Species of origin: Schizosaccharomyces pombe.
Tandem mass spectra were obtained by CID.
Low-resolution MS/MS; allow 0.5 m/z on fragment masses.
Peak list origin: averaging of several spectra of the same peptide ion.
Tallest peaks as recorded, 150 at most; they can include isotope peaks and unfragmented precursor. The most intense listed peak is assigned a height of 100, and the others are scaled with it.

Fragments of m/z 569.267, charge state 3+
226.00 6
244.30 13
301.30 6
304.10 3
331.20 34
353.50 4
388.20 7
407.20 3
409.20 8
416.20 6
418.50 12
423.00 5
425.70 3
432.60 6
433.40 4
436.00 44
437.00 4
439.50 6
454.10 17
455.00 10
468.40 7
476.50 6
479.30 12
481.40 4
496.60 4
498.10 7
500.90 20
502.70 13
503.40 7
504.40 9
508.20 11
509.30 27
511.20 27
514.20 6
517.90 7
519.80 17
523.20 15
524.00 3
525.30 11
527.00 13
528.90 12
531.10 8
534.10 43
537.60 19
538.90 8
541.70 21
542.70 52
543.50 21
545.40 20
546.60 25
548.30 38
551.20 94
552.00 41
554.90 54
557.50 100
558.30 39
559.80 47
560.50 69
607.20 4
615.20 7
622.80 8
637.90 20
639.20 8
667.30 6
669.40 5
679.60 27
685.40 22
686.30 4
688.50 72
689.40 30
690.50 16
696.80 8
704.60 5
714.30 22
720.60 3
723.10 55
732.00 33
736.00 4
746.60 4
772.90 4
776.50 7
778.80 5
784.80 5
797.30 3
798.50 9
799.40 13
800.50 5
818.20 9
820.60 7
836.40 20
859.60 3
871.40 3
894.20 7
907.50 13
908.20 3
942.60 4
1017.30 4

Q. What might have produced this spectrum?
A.
- HYSPSLNAM[Oxidation]EQTSPK (confident)

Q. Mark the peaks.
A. 688.50: b12++, 560.50: y5, 723.10: b13-H2O++, 436.00: b8++, 331.20: y3, 732.00: b13++, 689.40: y6, 509.30: b9++, 511.20: y9++, 685.40: b6, 836.40: y7, 637.90: b11++, 690.50: y6 13C, 244.30: y2, 907.50: y8, 799.40: b7, 388.20: b3, 301.30: b2, 800.50: b7 13C, 686.30: b6 13C

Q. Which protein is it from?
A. SWI/SNF and RSC complexes subunit ssr2 (ssr2, O14470), residues 163 to 177.

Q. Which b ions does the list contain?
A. b2, b3, b6, b7, b8, b9, b11, b12 and b13.